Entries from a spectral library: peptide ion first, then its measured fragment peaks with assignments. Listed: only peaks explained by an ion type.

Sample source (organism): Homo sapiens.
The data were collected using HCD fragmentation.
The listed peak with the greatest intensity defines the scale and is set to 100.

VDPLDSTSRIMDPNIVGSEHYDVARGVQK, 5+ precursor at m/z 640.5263
* {110.072, 11} = immonium H
* {129.103, 9} = y1-H2O
* {130.087, 6} = y1-NH3
* {147.113, 8} = y1
* {183.150, 49} = int PL-CO
* {185.092, 5} = int DP-CO
* {187.108, 32} = a2
* {201.124, 7} = int LD-CO
* {211.145, 20} = int PL
* {212.104, 22} = int PN
* {213.088, 6} = int DP
* {215.103, 34} = b2
* {229.118, 3} = int LD
* {258.145, 4} = y2-NH3
* {275.172, 3} = y2
* {325.187, 6} = int PNI
* {326.172, 18} = int DPL
* {327.132, 6} = int DPN
* {379.239, 9} = y7(2+)
* {482.577, 8} = y13(3+)
* {515.601, 12} = y14(3+)
* {518.281, 5} = y9(2+)
* {586.815, 17} = y10(2+)
* {597.706, 27} = y27(5+)
* {597.906, 35} = y27(5+) M+1
* {598.106, 19} = y27(5+) M+2
* {598.306, 23} = y27(5+) M+3
* {623.661, 13} = y17(3+)
* {651.330, 9} = y11(2+)
* {658.407, 4} = y6
* {694.850, 15} = y12(2+)
* {714.356, 8} = b13(2+)
* {714.855, 9} = y13-NH3(2+)
* {723.362, 100} = y13(2+)
* {743.379, 5} = y20(3+)
* {763.891, 4} = y14-H2O(2+)
* {764.388, 5} = y14-NH3(2+)
* {772.896, 69} = y14(2+)
* {829.438, 10} = y15(2+)
* {872.501, 8} = y8
* {886.461, 5} = y16(2+)
* {887.116, 8} = y24(3+)
* {887.454, 14} = y24(3+) M+1
* {925.461, 32} = y25(3+)
* {934.987, 16} = y17(2+)
* {963.159, 10} = y26(3+)
* {1035.559, 10} = y9
Confidence in the match: 99%

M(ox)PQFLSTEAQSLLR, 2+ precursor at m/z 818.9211
* {175.119, 10} = y1
* {181.097, 14} = b2-CH4SO
* {245.096, 12} = b2
* {309.156, 12} = b3-CH4SO
* {355.140, 3} = b3-H2O
* {373.154, 14} = b3
* {456.228, 4} = b4-CH4SO
* {486.273, 10} = int PQFL
* {488.321, 10} = y4
* {492.230, 4} = a4
* {520.222, 15} = b4
* {569.311, 5} = b5-CH4SO
* {599.357, 6} = y5-NH3
* {616.376, 4} = y5
* {633.313, 3} = b5
* {687.419, 16} = y6
* {687.867, 4} = y12-H2O(2+)
* {745.415, 7} = y13(2+)
* {786.921, 36} = precursor-CH4SO(2+)
* {787.423, 39} = precursor-CH4SO(2+) M+1
* {799.438, 4} = y7-NH3
* {809.924, 21} = precursor-H2O(2+)
* {816.463, 17} = y7
* {917.501, 36} = y8
* {1004.539, 100} = y9
* {1117.625, 63} = y10
* {1264.689, 62} = y11
* {1375.727, 12} = y12-NH3
* {1392.752, 12} = y12
* {1393.752, 12} = y12 M+1
Confidence in the match: 99%